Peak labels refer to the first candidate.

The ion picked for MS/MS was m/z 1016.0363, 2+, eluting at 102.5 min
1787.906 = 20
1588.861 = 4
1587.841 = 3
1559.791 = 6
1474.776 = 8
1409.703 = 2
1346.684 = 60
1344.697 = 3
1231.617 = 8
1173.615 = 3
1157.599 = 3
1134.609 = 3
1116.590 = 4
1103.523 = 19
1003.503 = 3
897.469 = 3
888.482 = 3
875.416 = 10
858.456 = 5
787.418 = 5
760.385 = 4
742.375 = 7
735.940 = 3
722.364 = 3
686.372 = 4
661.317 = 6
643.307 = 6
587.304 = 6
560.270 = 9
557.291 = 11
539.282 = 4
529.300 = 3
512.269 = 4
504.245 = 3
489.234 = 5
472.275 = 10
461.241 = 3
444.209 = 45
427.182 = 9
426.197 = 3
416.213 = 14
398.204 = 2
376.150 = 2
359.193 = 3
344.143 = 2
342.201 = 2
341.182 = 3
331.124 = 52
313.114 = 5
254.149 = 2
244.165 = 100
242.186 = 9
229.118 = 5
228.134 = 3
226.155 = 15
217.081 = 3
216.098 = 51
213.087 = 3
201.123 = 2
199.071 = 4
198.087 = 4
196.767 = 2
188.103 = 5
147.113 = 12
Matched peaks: {"y1": 147.11, "y2": 244.17, "y3": 359.19, "y4": 472.28, "y5": 587.30, "y6": 686.37, "y7": 787.42, "y8": 858.46, "y10": 1134.61, "y12": 1346.68, "y13": 1474.78, "b2": 216.10, "b3": 331.12, "b4": 444.21, "b5": 557.29, "b8": 897.47, "b10": 1173.62, "b14": 1559.79, "b16": 1787.91, "y2-H2O": 226.16, "y3-H2O": 341.18, "y10-H2O": 1116.59, "y11-H2O": 1231.62, "b2-H2O": 198.09, "b2-NH3": 199.07, "b3-H2O": 313.11, "b4-H2O": 426.20, "b4-NH3": 427.18, "b5-H2O": 539.28, "a2": 188.10, "a4": 416.21, "a5": 529.30, "internal TV": 201.12, "internal PD": 213.09, "internal TD": 217.08, "internal DI": 229.12, "internal LK": 242.19, "internal DIL": 342.20, "internal DID": 344.14, "internal PDY": 376.15, "internal PDYL": 489.23, "internal KPDY": 504.25, "internal PDYLA": 560.27, "internal PDYLAT": 661.32}
Sequences that fit: {"NTDILKPDYLATVDIDPK": "firm, 99%"}
Mods: none; Molecular formula: C91H147N21O31; Calculated monoisotopic mass: 2030.0572 Da; Precursor mass error: +0.4 ppm; Explained intensity: 86%; Bond coverage: 14 of 17; Protein's organism: Dicentrarchus labrax; Order not shown by the fragments: N1-T2, P7-D8, Y9-L10

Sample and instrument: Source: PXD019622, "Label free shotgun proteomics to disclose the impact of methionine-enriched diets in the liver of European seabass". Taxonomy: Dicentrarchus labrax. Recorded for this sample: material: liver; time: 85 days of feeding. Enzyme: trypsin. Run on Q Exactive.